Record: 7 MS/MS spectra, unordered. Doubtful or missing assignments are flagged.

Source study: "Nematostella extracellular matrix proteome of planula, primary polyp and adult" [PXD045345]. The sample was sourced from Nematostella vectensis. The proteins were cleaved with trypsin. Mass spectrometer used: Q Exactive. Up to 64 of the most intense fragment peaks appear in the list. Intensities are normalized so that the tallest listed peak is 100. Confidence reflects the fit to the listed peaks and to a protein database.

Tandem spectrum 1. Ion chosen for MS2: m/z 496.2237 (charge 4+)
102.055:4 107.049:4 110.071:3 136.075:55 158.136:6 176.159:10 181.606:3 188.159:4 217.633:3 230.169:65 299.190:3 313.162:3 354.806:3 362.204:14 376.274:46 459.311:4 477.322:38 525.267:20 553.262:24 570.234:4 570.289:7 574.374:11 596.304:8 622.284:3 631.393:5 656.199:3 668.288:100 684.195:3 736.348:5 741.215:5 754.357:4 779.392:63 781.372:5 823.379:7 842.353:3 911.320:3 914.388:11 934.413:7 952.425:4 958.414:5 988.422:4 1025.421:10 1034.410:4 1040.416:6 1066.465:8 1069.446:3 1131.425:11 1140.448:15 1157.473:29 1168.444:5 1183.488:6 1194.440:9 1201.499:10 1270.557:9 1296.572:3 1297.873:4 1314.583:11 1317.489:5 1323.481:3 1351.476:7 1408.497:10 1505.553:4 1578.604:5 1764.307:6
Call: (+229.16)-C(+57.02)YDINEC(+57.02)EGPTK(+229.16) + a calcium ion in place of two protons (+37.947 Da) (site open)
Probability correct: 90%
Protein: Uncharacterized protein (NEMVEDRAFT_v1g212, A7SBZ1)
Labelled peaks:
102.055 4 immonium E
107.049 4 none
110.071 3 none
136.075 55 immonium Y
158.136 6 none
176.159 10 none
181.606 3 none
188.159 4 none
217.633 3 none
230.169 65 intact tag
299.190 3 none
313.162 3 none
354.806 3 none
362.204 14 a(1)
376.274 46 y(1)
459.311 4 y(2)-H2O
477.322 38 y(2)
525.267 20 a(2)
553.262 24 b(2)
570.234 4 none
570.289 7 none
574.374 11 y(3)
596.304 8 none
622.284 3 none
631.393 5 y(4)
656.199 3 none
668.288 100 b(3)
684.195 3 none
736.348 5 none
741.215 5 none
754.357 4 none
779.392 63 none
781.372 5 b(4)
823.379 7 none
842.353 3 none
911.320 3 none
914.388 11 none
934.413 7 none
952.425 4 none
958.414 5 none
988.422 4 none
1025.421 10 none
1034.410 4 none
1040.416 6 none
1066.465 8 none
1069.446 3 y(7)-H2O
1131.425 11 none
1140.448 15 none
1157.473 29 none
1168.444 5 none
1183.488 6 y(8)-H2O
1194.440 9 none
1201.499 10 y(8)
1270.557 9 none
1296.572 3 y(9)-H2O
1297.873 4 none
1314.583 11 y(9)
1317.489 5 none
1323.481 3 a(8)
1351.476 7 b(8)
1408.497 10 b(9)
1505.553 4 b(10)
1578.604 5 none
1764.307 6 none

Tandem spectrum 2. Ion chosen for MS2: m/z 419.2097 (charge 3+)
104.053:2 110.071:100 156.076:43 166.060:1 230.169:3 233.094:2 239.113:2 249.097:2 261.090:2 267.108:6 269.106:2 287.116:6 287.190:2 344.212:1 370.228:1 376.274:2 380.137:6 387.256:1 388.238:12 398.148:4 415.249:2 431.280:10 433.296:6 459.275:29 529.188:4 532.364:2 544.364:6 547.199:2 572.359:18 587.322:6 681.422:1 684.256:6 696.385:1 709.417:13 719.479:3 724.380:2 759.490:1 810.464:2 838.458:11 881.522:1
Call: (+229.16)-GTAIHEMMH
Probability correct: 99%
Protein: Metalloendopeptidase (NEMVEDRAFT_v1g140744, A7T0S0) | Peptide ends: one end was not made by the enzyme
Labelled peaks:
104.053 2 immonium M
110.071 100 immonium H
156.076 43 y(1)
166.060 1 none
230.169 3 intact tag
233.094 2 int(EM-CO)
239.113 2 int(HE-CO)
249.097 2 int(HE-H2O)
261.090 2 int(EM)
267.108 6 int(HE)
269.106 2 y(2)-H2O
287.116 6 y(2)
287.190 2 b(1)
344.212 1 none
370.228 1 b(2)-H2O
376.274 2 none
380.137 6 int(HEM-H2O)
387.256 1 none
388.238 12 b(2)
398.148 4 int(HEM)
415.249 2 none
431.280 10 a(3)
433.296 6 none
459.275 29 b(3)
529.188 4 y(4)-H2O
532.364 2 none
544.364 6 a(4)
547.199 2 y(4)
572.359 18 b(4)
587.322 6 none
681.422 1 a(5)
684.256 6 y(5)
696.385 1 none
709.417 13 b(5)
719.479 3 none
724.380 2 none
759.490 1 none
810.464 2 a(6)
838.458 11 b(6)
881.522 1 none

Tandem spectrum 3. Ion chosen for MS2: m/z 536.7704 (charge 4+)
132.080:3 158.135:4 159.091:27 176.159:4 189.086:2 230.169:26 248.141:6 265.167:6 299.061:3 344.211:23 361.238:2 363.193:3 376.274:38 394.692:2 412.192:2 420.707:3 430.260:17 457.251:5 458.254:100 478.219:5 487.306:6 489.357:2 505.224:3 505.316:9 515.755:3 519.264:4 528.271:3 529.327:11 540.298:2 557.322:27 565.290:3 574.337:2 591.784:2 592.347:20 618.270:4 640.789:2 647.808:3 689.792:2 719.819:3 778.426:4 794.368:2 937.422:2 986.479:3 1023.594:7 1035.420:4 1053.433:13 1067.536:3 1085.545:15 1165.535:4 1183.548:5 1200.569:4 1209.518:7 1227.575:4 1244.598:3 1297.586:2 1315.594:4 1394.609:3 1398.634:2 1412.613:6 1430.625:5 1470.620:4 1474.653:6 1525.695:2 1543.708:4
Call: (+229.16)-NNVIDDDVTLWSEK(+229.16) with a calcium ion in place of two protons (+37.947 Da) (unlocalised)
Probability correct: 90%
Protein: Tudor domain-containing protein (NEMVEDRAFT_v1g246510, A7SP53)
Labelled peaks:
132.080 3 none
158.135 4 none
159.091 27 immonium W
176.159 4 none
189.086 2 none
230.169 26 intact tag
248.141 6 none
265.167 6 none
299.061 3 none
344.211 23 b(1)
361.238 2 none
363.193 3 none
376.274 38 y(1)
394.692 2 none
412.192 2 none
420.707 3 none
430.260 17 a(2)
457.251 5 none
458.254 100 b(2)
478.219 5 none
487.306 6 y(2)-H2O
489.357 2 none
505.224 3 none
505.316 9 y(2)
515.755 3 none
519.264 4 none
528.271 3 none
529.327 11 a(3)
540.298 2 b(3)-NH3
557.322 27 b(3)
565.290 3 none
574.337 2 y(3)-H2O
591.784 2 none
592.347 20 y(3)
618.270 4 none
640.789 2 none
647.808 3 none
689.792 2 none
719.819 3 none
778.426 4 y(4)
794.368 2 y(11)++
937.422 2 none
986.479 3 none
1023.594 7 none
1035.420 4 b(7)-H2O
1053.433 13 b(7)
1067.536 3 none
1085.545 15 none
1165.535 4 none
1183.548 5 none
1200.569 4 none
1209.518 7 none
1227.575 4 y(8)-NH3
1244.598 3 y(8)
1297.586 2 none
1315.594 4 none
1394.609 3 none
1398.634 2 none
1412.613 6 none
1430.625 5 none
1470.620 4 none
1474.653 6 y(10)
1525.695 2 none
1543.708 4 none

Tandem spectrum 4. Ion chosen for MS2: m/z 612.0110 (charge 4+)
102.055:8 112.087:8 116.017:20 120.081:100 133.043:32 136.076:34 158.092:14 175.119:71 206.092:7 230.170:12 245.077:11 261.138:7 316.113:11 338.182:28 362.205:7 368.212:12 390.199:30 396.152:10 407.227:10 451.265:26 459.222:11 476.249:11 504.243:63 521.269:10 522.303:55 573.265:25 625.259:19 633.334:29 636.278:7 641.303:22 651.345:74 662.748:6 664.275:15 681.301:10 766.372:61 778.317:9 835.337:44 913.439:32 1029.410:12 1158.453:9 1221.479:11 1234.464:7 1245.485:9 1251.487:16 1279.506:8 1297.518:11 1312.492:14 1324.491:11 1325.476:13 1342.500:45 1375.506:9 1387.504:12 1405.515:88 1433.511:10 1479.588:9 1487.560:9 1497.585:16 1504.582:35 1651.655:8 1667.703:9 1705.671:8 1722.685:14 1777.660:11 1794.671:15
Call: (+229.16)-C(+57.02)NC(+57.02)NGLAESC(+57.02)VFDEALYR with a calcium ion in place of two protons (+37.947 Da); the site is not settled
Probability correct: 90%
Protein: Laminin subunit gamma-1 (NEMVEDRAFT_v1g119462, A7SIF3)
Labelled peaks:
102.055 8 immonium E
112.087 8 immonium R-NH3
116.017 20 none
120.081 100 immonium F
133.043 32 immonium C(cam)
136.076 34 immonium Y
158.092 14 y(1)-NH3
175.119 71 y(1)
206.092 7 none
230.170 12 intact tag
245.077 11 int(DE)
261.138 7 none
316.113 11 int(DEA)
338.182 28 y(2)
362.205 7 a(1)
368.212 12 none
390.199 30 b(1)
396.152 10 none
407.227 10 none
451.265 26 y(3)
459.222 11 none
476.249 11 a(2)
504.243 63 b(2)
521.269 10 none
522.303 55 y(4)
573.265 25 none
625.259 19 none
633.334 29 y(5)-H2O
636.278 7 a(3)
641.303 22 none
651.345 74 y(5)
662.748 6 none
664.275 15 b(3)
681.301 10 none
766.372 61 y(6)
778.317 9 b(4)
835.337 44 b(5)
913.439 32 y(7)
1029.410 12 none
1158.453 9 none
1221.479 11 none
1234.464 7 none
1245.485 9 none
1251.487 16 none
1279.506 8 none
1297.518 11 none
1312.492 14 none
1324.491 11 none
1325.476 13 none
1342.500 45 none
1375.506 9 none
1387.504 12 none
1405.515 88 a(10)
1433.511 10 b(10)
1479.588 9 y(12)-H2O
1487.560 9 none
1497.585 16 y(12)
1504.582 35 none
1651.655 8 none
1667.703 9 y(14)
1705.671 8 none
1722.685 14 none
1777.660 11 b(13)-NH3
1794.671 15 b(13)

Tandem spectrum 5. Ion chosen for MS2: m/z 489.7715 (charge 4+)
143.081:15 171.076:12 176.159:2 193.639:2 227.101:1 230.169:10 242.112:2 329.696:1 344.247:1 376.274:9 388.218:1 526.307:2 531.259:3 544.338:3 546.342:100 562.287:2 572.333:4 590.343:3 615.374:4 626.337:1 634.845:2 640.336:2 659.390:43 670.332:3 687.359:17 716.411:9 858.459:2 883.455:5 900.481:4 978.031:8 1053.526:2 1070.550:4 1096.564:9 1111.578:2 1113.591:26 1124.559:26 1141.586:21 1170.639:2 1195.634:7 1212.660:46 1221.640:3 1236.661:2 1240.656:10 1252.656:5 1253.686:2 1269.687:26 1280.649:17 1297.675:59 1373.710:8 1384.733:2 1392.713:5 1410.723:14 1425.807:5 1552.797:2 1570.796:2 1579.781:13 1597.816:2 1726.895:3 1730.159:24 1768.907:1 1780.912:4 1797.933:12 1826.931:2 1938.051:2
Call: (+229.16)-RGEDGRP(+15.99)GAVGP(+15.99)P(+15.99)GK(+229.16)
Probability correct: 75%
Alternative assignments: other, probability 25%
Labelled peaks:
143.081 15 int(P(+15.99)G-CO)
171.076 12 int(P(+15.99)G)
176.159 2 none
193.639 2 b(1)++
227.101 1 int(P(+15.99)P(+15.99))
230.169 10 intact tag
242.112 2 int(P(+15.99)GA)
329.696 1 none
344.247 1 none
376.274 9 y(1)
388.218 1 none
526.307 2 none
531.259 3 none
544.338 3 a(3)
546.342 100 y(3)
562.287 2 b(9)-H2O++
572.333 4 b(3)
590.343 3 none
615.374 4 none
626.337 1 none
634.845 2 none
640.336 2 b(11)-H2O++
659.390 43 y(4)
670.332 3 b(4)-NH3
687.359 17 b(4)
716.411 9 y(5)
858.459 2 none
883.455 5 b(6)-NH3
900.481 4 b(6)
978.031 8 none
1053.526 2 b(8)-NH3
1070.550 4 b(8)
1096.564 9 none
1111.578 2 none
1113.591 26 a(9)
1124.559 26 b(9)-NH3
1141.586 21 b(9)
1170.639 2 none
1195.634 7 none
1212.660 46 a(10)
1221.640 3 none
1236.661 2 none
1240.656 10 b(10)
1252.656 5 none
1253.686 2 none
1269.687 26 a(11)
1280.649 17 b(11)-NH3
1297.675 59 b(11)
1373.710 8 none
1384.733 2 y(12)
1392.713 5 b(12)-H2O
1410.723 14 b(12)
1425.807 5 none
1552.797 2 y(14)-H2O
1570.796 2 y(14)
1579.781 13 none
1597.816 2 none
1726.895 3 none
1730.159 24 none
1768.907 1 none
1780.912 4 none
1797.933 12 none
1826.931 2 none
1938.051 2 none

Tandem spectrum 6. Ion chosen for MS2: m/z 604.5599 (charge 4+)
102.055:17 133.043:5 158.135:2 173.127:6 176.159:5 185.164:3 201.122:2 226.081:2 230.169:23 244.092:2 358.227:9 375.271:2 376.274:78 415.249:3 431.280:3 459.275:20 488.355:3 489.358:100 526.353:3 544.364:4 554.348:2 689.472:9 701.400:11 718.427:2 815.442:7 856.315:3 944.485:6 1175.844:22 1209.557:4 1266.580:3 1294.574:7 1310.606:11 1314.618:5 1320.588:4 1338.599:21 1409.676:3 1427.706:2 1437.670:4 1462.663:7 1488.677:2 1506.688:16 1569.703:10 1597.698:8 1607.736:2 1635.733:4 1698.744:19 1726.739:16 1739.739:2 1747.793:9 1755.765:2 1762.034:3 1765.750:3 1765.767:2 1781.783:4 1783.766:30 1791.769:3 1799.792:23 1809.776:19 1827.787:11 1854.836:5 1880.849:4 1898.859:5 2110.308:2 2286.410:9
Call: (+229.16)-QTIENELNEVC(+57.02)ETVLK(+229.16), carrying a calcium ion in place of two protons (+37.947 Da) at an undetermined site
Probability correct: 90%
Protein: 14-3-3 domain-containing protein (NEMVEDRAFT_v1g184113, A7S0E0)
Labelled peaks:
102.055 17 immonium E
133.043 5 immonium C(cam)
158.135 2 none
173.127 6 int(TV-CO)
176.159 5 none
185.164 3 none
201.122 2 int(TV)
226.081 2 int(EN-H2O)
230.169 23 intact tag
244.092 2 int(EN)
358.227 9 b(1)
375.271 2 none
376.274 78 y(1)
415.249 3 none
431.280 3 a(2)
459.275 20 b(2)
488.355 3 none
489.358 100 y(2)
526.353 3 none
544.364 4 a(3)
554.348 2 b(3)-H2O
689.472 9 y(4)
701.400 11 b(4)
718.427 2 none
815.442 7 b(5)
856.315 3 none
944.485 6 none
1175.844 22 none
1209.557 4 b(8)
1266.580 3 none
1294.574 7 none
1310.606 11 a(9)
1314.618 5 none
1320.588 4 b(9)-H2O
1338.599 21 b(9)
1409.676 3 a(10)
1427.706 2 none
1437.670 4 b(10)
1462.663 7 none
1488.677 2 none
1506.688 16 none
1569.703 10 a(11)
1597.698 8 b(11)
1607.736 2 none
1635.733 4 none
1698.744 19 a(12)
1726.739 16 b(12)
1739.739 2 none
1747.793 9 none
1755.765 2 none
1762.034 3 none
1765.750 3 none
1765.767 2 none
1781.783 4 none
1783.766 30 none
1791.769 3 none
1799.792 23 a(13)
1809.776 19 b(13)-H2O
1827.787 11 b(13)
1854.836 5 none
1880.849 4 none
1898.859 5 none
2110.308 2 none
2286.410 9 none

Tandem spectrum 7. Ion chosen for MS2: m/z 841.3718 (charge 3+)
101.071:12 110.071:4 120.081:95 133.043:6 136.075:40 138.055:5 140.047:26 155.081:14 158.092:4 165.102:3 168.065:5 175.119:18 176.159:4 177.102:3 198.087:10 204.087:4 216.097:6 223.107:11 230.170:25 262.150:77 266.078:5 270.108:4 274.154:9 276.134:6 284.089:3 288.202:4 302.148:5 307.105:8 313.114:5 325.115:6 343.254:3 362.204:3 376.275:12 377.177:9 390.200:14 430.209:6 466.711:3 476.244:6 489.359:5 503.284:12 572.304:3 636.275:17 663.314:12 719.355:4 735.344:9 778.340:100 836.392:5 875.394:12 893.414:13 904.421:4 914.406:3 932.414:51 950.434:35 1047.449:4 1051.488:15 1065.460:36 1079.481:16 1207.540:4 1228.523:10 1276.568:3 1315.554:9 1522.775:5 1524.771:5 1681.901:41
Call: (+229.16)-C(+57.02)LC(+57.02)DPGFQSYN(+0.98)GGTVC(+57.02)VDSR
Probability correct: 99%
Protein: Uncharacterized protein (NEMVEDRAFT_v1g212, A7SBZ1)
Labelled peaks:
101.071 12 immonium Q
110.071 4 none
120.081 95 immonium F
133.043 6 immonium C(cam)
136.075 40 immonium Y
138.055 5 none
140.047 26 none
155.081 14 int(PG)
158.092 4 y(1)-NH3
165.102 3 none
168.065 5 none
175.119 18 y(1)
176.159 4 none
177.102 3 none
198.087 10 int(QS-H2O)
204.087 4 none
216.097 6 int(QS)
223.107 11 none
230.170 25 intact tag
262.150 77 y(2)
266.078 5 none
270.108 4 int(DPG)
274.154 9 none
276.134 6 int(FQ)
284.089 3 none
288.202 4 none
302.148 5 int(PGF)
307.105 8 none
313.114 5 none
325.115 6 none
343.254 3 none
362.204 3 a(1)
376.275 12 none
377.177 9 y(3)
390.200 14 b(1)
430.209 6 int(PGFQ)
466.711 3 y(9)-H2O++
476.244 6 y(4)
489.359 5 none
503.284 12 b(2)
572.304 3 none
636.275 17 y(5)
663.314 12 b(3)
719.355 4 none
735.344 9 y(6)
778.340 100 b(4)
836.392 5 y(7)
875.394 12 b(5)
893.414 13 y(8)
904.421 4 a(6)
914.406 3 b(6)-H2O
932.414 51 b(6)
950.434 35 y(9)
1047.449 4 y(10)-H2O
1051.488 15 a(7)
1065.460 36 y(10)
1079.481 16 b(7)
1207.540 4 b(8)
1228.523 10 y(11)
1276.568 3 b(9)-H2O
1315.554 9 y(12)
1522.775 5 none
1524.771 5 none
1681.901 41 none